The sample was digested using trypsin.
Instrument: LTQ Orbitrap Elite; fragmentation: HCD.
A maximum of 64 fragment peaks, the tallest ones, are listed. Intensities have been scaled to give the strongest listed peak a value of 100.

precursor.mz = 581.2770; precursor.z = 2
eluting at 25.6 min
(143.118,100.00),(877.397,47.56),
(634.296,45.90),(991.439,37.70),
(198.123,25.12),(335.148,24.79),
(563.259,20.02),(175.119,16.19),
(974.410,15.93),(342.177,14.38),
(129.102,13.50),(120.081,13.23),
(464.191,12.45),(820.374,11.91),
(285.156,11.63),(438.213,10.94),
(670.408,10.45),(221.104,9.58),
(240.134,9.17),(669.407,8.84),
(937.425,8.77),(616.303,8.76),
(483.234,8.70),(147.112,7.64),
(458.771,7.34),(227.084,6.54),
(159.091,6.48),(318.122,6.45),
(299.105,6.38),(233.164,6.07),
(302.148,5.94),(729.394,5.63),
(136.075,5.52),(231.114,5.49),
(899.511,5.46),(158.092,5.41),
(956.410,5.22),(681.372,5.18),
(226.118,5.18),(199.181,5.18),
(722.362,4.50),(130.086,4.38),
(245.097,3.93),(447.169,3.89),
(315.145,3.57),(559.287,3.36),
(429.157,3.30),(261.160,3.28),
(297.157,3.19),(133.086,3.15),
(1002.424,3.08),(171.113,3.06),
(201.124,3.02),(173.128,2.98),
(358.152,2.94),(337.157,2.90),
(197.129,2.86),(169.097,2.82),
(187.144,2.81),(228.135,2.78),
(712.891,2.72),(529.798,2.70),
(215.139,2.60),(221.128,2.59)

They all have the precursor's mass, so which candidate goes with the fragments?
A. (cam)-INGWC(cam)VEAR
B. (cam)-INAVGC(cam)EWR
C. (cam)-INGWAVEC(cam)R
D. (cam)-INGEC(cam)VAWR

The peptide is (cam)-INGWAVEC(cam)R (C). b and y ions matched in the spectrum: 8 for A, 5 for B, 11 for C and 7 for D.

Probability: 90%
Ions assigned: 175.119 is y1 | 335.148 is y2 | 464.191 is y3 | 563.259 is y4 | 634.296 is y5 | 820.374 is y6 | 877.397 is y7 | 991.439 is y8 | 171.113 is b1 | 285.156 is b2 | 342.177 is b3 | 158.092 is y1-NH3 | 318.122 is y2-NH3 | 447.169 is y3-NH3 | 974.410 is y8-NH3 | 143.118 is a1 | 315.145 is internal GWA | 358.152 is internal NGW | 159.091 is Imm-W